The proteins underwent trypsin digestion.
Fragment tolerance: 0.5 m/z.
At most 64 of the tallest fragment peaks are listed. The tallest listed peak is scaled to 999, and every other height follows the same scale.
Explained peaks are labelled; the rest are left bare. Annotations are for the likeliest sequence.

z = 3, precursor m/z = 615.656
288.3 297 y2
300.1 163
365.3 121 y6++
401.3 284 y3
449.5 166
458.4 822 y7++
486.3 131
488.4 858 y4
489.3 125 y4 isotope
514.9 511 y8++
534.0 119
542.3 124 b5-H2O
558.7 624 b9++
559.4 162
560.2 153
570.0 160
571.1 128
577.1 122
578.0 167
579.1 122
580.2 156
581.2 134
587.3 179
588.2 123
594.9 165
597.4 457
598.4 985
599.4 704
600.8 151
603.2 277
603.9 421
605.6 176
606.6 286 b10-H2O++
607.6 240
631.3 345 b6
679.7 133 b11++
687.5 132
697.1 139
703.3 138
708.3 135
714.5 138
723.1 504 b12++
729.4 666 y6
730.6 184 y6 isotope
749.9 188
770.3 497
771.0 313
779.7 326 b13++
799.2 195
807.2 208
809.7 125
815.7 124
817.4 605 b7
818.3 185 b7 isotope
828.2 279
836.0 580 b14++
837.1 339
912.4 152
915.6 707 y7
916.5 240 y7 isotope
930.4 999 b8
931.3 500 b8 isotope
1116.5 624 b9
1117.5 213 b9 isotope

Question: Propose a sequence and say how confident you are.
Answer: TAEEEAWIWLQSLIR
Assignment confidence: 99%
Alternatives: nothing close

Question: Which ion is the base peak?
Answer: m/z 930.4 is due to b8, that is, the first 8 residues (TAEEEAWI), charge 1+.